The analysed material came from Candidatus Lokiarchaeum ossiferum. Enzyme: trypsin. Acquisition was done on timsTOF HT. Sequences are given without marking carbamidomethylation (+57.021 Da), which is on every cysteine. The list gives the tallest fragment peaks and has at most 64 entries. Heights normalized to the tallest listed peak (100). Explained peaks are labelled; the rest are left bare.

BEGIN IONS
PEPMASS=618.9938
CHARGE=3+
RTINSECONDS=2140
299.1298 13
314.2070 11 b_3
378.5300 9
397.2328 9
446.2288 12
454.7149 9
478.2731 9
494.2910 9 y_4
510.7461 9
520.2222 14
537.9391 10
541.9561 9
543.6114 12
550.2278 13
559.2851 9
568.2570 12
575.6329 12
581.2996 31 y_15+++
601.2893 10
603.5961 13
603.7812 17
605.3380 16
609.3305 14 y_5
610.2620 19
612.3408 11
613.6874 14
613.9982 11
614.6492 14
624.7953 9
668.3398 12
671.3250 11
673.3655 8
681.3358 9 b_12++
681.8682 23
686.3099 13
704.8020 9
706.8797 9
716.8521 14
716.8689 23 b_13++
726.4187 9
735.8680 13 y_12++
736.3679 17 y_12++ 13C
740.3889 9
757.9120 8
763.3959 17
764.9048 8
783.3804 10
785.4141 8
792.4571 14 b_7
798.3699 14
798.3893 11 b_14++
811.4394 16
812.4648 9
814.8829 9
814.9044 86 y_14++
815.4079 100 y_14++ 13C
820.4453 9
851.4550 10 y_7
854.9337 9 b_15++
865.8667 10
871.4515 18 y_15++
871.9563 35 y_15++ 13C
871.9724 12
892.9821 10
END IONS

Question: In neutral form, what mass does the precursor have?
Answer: Mass (neutral) 1853.960 Da, computed as (m/z − 1.00728) × 3.

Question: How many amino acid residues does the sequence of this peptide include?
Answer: Its length is 16 residues.

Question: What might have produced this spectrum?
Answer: ILSAHRNPDELDAYIK
Est. probability: 99%